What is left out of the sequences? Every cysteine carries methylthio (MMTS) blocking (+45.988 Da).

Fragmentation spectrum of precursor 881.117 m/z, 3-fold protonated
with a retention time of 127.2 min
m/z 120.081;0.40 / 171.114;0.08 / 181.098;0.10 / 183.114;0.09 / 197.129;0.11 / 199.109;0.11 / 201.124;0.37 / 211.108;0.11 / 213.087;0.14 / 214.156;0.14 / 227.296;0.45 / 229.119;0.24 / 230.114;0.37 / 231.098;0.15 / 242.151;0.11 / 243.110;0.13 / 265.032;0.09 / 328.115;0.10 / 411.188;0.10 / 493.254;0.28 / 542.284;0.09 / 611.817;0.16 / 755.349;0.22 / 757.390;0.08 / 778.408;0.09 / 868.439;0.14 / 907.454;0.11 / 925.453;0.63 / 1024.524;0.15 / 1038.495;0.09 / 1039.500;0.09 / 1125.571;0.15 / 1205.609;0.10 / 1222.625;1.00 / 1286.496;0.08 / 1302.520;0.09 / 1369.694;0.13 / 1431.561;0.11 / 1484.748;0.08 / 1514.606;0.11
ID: QLESIGFVGVQNFPTVGLFDGNFR [90%]
Mods: none; Molecular formula: C122H181N31O35; Calculated mass: 2640.3336 Da; Matched intensity: 62%; Residues whose order the peaks leave open: Q1-L2, E3-N12, F19-D20, G21-R24
Interpreted peaks:
  120.08 imm. F
  171.11 int. IG
  181.10 int. PT-H2O
  183.11 int. SI-H2O
  199.11 int. PT
  201.12 int. SI
  214.16 a_2
  242.15 b_2
  243.11 int. QN
  493.25 y_4
  611.82 y_11(2+)
  755.35 y_6
  757.39 b_7-H2O
  868.44 y_7
  925.45 y_8
  1024.52 y_9
  1125.57 y_10
  1205.61 y_11-NH3
  1222.63 y_11
  1369.69 y_12

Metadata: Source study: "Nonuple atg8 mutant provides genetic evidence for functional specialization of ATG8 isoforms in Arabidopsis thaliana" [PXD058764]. Taxonomy: Arabidopsis thaliana. Sample details: strain: Col-0; material: seedlings, 7-day-old; extract: streptavidin pull-down of biotinylated proteins, on-bead trypsin digest. The peptides come from proteins digested with trypsin. Which instrument and fragmentation? Orbitrap Exploris 480 and HCD.